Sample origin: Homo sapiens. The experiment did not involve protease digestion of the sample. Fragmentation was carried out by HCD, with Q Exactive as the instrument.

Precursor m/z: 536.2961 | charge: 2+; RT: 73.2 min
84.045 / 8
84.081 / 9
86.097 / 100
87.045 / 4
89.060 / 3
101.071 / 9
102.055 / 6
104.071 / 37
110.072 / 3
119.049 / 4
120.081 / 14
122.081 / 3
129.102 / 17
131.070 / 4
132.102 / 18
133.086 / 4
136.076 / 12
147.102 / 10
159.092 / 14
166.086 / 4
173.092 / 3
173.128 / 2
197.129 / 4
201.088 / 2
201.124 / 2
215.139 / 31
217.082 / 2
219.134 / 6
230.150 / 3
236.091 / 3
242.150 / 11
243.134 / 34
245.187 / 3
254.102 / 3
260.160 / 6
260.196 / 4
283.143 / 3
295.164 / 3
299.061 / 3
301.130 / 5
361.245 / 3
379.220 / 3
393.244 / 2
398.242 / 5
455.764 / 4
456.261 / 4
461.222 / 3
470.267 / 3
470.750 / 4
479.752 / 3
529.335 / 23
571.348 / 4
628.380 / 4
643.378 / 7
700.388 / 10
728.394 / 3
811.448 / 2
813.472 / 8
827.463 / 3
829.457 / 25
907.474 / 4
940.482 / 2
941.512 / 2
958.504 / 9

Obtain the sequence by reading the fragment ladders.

At charge 2+, a precursor m/z of 536.2961 gives a neutral mass of 1070.578 Da.

y ladder, starting at 19.018 for water plus a proton, read from the C-terminus:
y1 132.102: +113.084 = L/I
y2 260.196: +128.094 = K
y3 361.245: +101.049 = T
y5 529.335: +168.090 = a gap that fits A + P (order open)
y6 643.378: +114.043 = N
y7 829.457: +186.079 = W
y8 958.504: +129.047 = E
Going from the last y ion to the whole peptide (MH+): 113.08 = L/I

b ions, from the N-terminus, starting at a proton (1.007):
b2 243.134: +242.127 = a gap that fits E + L/I, or K + N (order open)
b? 940.482: +697.348 = an unassigned stretch
From: last b ion; to: whole peptide (MH+ - H2O); difference: 113.09 = L/I

Putting the steps together: LEWN[168.090 Da]TKL. This is not a full sequence. Each L may be isoleucine.

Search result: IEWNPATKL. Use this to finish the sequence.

The gap of 168.090 is PA, calculated 168.090.
Its calculated mass is 1070.576 Da, and the precursor gives 1070.578.

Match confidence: high
Identified fragments: 84.045: imm(E-H2O), 84.081: imm(K-NH3), 86.097: imm(L/I), 102.055: imm(E), 132.102: y1, 159.092: imm(W), 173.092: internal AT, 215.139: a2, 230.150: internal TK, 243.134: b2, 260.196: y2, 301.130: internal WN, 361.245: y3, 398.242: internal PATK, 470.750: b8²⁺, 479.752: y8²⁺, 529.335: y5, 643.378: y6, 811.448: y7-H2O, 829.457: y7, 940.482: b8, 958.504: y8